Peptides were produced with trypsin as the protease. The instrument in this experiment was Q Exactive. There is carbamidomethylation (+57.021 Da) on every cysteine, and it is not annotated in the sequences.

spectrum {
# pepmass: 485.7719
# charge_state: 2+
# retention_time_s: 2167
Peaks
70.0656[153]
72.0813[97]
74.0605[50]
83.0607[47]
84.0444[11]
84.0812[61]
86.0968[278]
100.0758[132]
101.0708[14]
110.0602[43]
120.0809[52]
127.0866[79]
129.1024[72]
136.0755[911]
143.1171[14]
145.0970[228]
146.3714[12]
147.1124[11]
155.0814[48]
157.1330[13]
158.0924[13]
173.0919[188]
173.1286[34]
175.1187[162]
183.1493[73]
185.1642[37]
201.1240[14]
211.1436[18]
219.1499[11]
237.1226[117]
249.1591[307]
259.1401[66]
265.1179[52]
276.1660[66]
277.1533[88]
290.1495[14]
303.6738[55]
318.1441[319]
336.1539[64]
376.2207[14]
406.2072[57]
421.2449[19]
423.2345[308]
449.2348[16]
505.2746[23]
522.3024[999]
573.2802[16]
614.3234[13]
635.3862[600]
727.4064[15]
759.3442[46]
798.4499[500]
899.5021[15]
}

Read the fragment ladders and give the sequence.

Precursor: m/z 485.7719; charge: 2+; neutral mass: 969.529 Da.

y series (read from the C-terminus; start 19.018, water plus a proton):
y1 175.1187: +156.1009 = R
y2 276.1660: +101.0473 = T
y3 423.2345: +147.0685 = F
y4 522.3024: +99.0679 = V
y5 635.3862: +113.0838 = L/I
y6 798.4499: +163.0637 = Y
y7 899.5021: +101.0522 = T
The whole peptide (MH+) lies 71.03 above the last y ion, matching A

From a start of one proton (1.007), the b ions read from the N-terminal end:
b2 173.0919: +172.0846 = perhaps A + T (order unknown)
b3 336.1539: +163.0620 = Y
b4 449.2348: +113.0809 = L/I

ATYIVFTR is the matched peptide, and its calculated mass is 969.528 Da. Note that the steps do not separate L from I.

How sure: 99%
Assignments:
  72.0813 immonium V
  74.0605 immonium T
  86.0968 immonium L/I
  120.0809 immonium F
  136.0755 immonium Y
  145.0970 a2
  155.0814 b2-18
  158.0924 y1-17
  173.0919 b2
  175.1187 y1
  237.1226 internal TY-28
  249.1591 internal YI-28
  259.1401 y2-17
  265.1179 internal TY
  276.1660 y2
  277.1533 internal YI
  318.1441 b3-18
  336.1539 b3
  376.2207 internal YIV
  406.2072 y3-17
  421.2449 a4
  423.2345 y3
  449.2348 b4
  505.2746 y4-17
  522.3024 y4
  635.3862 y5
  798.4499 y6
  899.5021 y7